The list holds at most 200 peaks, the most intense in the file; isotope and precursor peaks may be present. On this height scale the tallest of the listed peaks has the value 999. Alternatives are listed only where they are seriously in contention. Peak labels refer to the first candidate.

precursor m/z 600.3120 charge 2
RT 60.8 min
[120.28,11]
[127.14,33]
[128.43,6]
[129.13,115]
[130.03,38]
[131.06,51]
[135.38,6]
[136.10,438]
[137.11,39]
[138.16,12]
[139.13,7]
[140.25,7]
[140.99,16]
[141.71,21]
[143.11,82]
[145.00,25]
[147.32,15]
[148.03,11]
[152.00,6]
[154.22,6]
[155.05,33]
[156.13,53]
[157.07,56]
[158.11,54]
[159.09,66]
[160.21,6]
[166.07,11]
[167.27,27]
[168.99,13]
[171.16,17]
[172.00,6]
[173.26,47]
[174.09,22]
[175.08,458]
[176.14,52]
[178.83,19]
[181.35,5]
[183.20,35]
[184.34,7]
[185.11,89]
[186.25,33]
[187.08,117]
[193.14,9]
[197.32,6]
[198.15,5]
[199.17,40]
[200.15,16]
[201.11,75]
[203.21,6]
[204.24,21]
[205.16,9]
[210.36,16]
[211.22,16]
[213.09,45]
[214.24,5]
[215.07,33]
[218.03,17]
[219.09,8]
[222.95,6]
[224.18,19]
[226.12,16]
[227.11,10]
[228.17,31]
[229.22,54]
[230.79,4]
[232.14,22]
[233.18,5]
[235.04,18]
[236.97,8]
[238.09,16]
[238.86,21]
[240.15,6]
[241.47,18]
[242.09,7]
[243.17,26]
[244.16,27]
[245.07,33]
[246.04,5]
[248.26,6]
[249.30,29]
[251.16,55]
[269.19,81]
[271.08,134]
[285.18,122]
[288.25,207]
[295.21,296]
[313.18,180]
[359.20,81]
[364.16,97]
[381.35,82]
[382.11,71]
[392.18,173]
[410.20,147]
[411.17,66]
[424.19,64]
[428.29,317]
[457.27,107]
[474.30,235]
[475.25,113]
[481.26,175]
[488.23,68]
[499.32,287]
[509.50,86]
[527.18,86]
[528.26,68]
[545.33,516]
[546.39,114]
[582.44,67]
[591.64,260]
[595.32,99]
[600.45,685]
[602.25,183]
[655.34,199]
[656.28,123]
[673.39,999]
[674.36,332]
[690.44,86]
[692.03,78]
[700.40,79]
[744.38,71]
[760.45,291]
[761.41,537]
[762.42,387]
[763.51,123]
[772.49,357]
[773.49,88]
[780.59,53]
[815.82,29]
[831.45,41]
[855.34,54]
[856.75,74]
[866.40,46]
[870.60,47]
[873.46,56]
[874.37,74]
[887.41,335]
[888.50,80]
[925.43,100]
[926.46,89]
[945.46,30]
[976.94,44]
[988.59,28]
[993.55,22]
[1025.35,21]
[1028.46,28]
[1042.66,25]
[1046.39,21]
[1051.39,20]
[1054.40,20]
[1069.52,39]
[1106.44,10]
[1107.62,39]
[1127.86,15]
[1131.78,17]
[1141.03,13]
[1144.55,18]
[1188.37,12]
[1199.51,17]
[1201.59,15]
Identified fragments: 175.08 -> y1 +R, 474.30 -> y4 +LAD, 545.33 -> y5 +A, 187.08 -> b2 +AD, 655.34 -> b6, 157.07 -> y1-H2O, 457.27 -> y4-NH3, 925.43 -> y8-NH3, 159.09 -> a2, 591.64 -> precursor-H2O++, 546.39 -> y5 isotope
Top hit: ADALFHALADR
Confidence in the match: uncertain
Other candidates: -

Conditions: The biological material was derived from Mycolicibacterium smegmatis. The sample: material: whole cells; medium: Middlebrook 7H9; time: mid-exponential phase (OD600 0.8); genotype: wild type. Protease: trypsin. Instrument used: Orbitrap Fusion. Low-resolution MS/MS; allow 0.5 m/z on fragment masses.